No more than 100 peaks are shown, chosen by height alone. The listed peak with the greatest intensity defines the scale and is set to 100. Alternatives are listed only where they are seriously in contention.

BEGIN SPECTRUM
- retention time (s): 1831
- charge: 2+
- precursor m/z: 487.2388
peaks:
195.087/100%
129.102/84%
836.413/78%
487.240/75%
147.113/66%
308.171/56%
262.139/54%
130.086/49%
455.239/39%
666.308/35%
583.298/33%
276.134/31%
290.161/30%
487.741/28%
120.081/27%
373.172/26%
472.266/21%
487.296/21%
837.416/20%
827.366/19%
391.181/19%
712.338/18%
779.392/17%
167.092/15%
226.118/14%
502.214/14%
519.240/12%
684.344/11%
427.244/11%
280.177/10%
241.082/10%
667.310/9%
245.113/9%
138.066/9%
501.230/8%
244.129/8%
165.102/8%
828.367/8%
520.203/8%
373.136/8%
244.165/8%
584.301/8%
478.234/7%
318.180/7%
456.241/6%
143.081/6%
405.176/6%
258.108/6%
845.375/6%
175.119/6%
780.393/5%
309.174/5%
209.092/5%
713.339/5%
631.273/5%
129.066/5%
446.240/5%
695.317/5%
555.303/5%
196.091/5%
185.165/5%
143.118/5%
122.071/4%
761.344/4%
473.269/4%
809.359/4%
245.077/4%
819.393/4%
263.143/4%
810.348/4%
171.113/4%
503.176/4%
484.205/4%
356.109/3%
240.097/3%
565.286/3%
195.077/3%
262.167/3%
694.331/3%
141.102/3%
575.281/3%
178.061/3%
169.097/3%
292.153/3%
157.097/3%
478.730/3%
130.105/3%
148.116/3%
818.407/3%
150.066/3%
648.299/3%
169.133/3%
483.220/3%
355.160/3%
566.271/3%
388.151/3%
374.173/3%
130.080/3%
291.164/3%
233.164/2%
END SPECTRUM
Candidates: {"HGIFQEDK": "99%"}
Mods: none; Theoretical neutral mass: 972.4665 Da; Explained intensity: 86%; From protein: Uncharacterized protein (AXG93_4079s1300, A0A176VT94); Protein's organism: Marchantia polymorpha
Fragment assignments: 147.113 (y1+), 262.139 (y2+), 391.181 (y3+), 519.240 (y4+), 666.308 (y5+), 779.392 (y6+), 836.413 (y7+), 195.087 (b2+), 308.171 (b3+), 455.239 (b4+), 583.298 (b5+), 292.153 (b5++), 712.338 (b6+), 827.366 (b7+), 129.102 (y1-H2O+), 130.086 (y1-NH3+), 244.129 (y2-H2O+), 245.113 (y2-NH3+), 373.172 (y3-H2O+), 501.230 (y4-H2O+), 502.214 (y4-NH3+), 648.299 (y5-H2O+), 818.407 (y7-H2O+), 819.393 (y7-NH3+), 290.161 (b3-H2O+), 565.286 (b5-H2O+), 566.271 (b5-NH3+), 694.331 (b6-H2O+), 695.317 (b6-NH3+), 809.359 (b7-H2O+), 810.348 (b7-NH3+), 167.092 (a2+), 280.177 (a3+), 427.244 (a4+), 555.303 (a5+), 684.344 (a6+), 478.234 (prec-H2O++), 487.240 (prec++), 143.118 (int GI-CO), 171.113 (int GI), 240.097 (int QE-H2O), 245.077 (int ED), 258.108 (int QE), 276.134 (int FQ), 318.180 (int GIF), 373.136 (int QED), 405.176 (int FQE), 446.240 (int GIFQ), 520.203 (int FQED), 120.081 (Imm-F), 130.105 (y1-H2O+ 13C), 148.116 (y1+ 13C), 196.091 (b2+ 13C), 263.143 (y2+ 13C), 291.164 (b3-H2O+ 13C), 309.174 (b3+ 13C), 374.173 (y3-H2O+ 13C), 456.241 (b4+ 13C), 487.741 (prec++ 13C), 584.301 (b5+ 13C), 667.310 (y5+ 13C), 713.339 (b6+ 13C), 780.393 (y6+ 13C), 828.367 (b7+ 13C), 837.416 (y7+ 13C)

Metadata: Sampled organism(s): Marchantia polymorpha. Digestion of the proteins employed trypsin. Mass spectrometer: Orbitrap Exploris 480. Fragmentation method: HCD.